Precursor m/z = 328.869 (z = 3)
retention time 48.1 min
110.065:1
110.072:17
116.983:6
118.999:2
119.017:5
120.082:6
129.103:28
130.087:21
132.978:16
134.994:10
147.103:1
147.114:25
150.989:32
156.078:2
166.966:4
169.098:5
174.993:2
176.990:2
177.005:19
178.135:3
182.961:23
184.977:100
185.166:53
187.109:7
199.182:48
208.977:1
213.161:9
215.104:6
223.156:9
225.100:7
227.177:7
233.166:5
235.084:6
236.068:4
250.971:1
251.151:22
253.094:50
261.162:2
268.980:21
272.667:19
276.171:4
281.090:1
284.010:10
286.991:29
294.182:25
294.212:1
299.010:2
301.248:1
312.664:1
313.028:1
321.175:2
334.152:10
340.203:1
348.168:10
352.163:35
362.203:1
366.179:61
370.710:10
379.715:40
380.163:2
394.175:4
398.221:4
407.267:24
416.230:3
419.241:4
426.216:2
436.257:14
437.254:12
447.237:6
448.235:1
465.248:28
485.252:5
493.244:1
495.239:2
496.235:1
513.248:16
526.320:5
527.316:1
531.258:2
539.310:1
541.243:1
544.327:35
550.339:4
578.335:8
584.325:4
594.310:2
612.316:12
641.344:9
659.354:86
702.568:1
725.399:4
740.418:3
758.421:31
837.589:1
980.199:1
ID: LLVDHLFK
Estimated confidence: 99%
Also possible: none in contention
Modified residues: none
Chemical formula: C48H77N11O11
Explained intensity: 51%
Protein match: Inositol polyphosphate 5-phosphatase OCRL (OCRL, Q01968)
Taxon: Homo sapiens
Fragment ions: 110.07 immonium H, 120.08 immonium F, 129.10 y1-H2O, 130.09 y1-NH3, 147.11 y1, 199.18 a2, 227.18 b2, 272.67 y4^2, 276.17 y2-H2O, 294.18 y2, 321.18 y5-H2O^2, 352.16 VDH internal, 366.18 DHL internal, 370.71 y6-H2O^2, 379.72 y6^2, 398.22 HLF internal, 407.27 y3, 436.26 y7^2, 465.25 LVDH internal, 513.25 DHLF internal, 526.32 y4-H2O, 544.33 y4, 550.34 a5, 578.34 b5, 641.34 y5-H2O, 659.35 y5, 740.42 y6-H2O, 758.42 y6

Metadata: The sample was obtained from Homo sapiens. Method used for fragmentation: HCD.